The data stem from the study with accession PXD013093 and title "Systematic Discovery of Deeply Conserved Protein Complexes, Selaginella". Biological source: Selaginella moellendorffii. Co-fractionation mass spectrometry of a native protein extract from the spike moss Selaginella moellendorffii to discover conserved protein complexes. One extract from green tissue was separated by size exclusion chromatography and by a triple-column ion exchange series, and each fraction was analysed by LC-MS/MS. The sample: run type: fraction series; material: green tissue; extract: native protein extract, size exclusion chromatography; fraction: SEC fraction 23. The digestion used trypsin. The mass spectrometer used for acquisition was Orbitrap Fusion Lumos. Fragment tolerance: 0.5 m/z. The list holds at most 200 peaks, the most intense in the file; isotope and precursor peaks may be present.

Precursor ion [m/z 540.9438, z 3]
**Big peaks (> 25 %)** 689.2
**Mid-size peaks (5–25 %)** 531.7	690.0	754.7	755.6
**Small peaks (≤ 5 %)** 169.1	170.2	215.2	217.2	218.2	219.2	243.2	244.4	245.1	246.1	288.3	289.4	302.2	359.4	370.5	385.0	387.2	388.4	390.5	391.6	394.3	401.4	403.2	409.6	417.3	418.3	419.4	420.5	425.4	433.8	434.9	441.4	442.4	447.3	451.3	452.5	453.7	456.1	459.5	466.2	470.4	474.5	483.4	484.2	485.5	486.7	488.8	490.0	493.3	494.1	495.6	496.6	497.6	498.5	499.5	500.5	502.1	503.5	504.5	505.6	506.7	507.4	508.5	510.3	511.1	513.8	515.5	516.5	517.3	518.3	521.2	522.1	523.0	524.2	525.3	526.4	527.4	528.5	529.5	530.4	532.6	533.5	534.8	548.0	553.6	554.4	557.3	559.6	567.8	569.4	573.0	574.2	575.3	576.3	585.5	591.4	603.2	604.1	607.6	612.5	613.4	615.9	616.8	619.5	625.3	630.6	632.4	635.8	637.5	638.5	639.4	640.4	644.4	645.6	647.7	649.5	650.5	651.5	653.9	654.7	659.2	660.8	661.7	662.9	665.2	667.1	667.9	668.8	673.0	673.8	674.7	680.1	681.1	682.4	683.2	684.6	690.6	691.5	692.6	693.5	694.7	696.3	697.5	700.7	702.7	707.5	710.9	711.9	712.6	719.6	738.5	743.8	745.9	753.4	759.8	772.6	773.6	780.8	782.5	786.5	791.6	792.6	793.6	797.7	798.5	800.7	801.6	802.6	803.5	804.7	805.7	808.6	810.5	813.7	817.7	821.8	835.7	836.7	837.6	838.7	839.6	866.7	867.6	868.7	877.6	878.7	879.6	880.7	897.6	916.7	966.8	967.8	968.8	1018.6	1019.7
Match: IMGDVNRPTYDAIR
Estimated probability: 0.90
Modified residues: none
Elemental formula: C69H113N21O22S
Bond coverage: 6 of 13
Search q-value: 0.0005
Measured neutral mass: 1619.810 Da
Order taken from the database: N6-A12, I13-R14
Assignments: 553.6 -> y9(2+); 603.2 -> y10(2+); 660.8 -> y11(2+); 689.2 -> y12(2+); 754.7 -> y13(2+); 245.1 -> b2; 667.1 -> b12(2+); 217.2 -> a2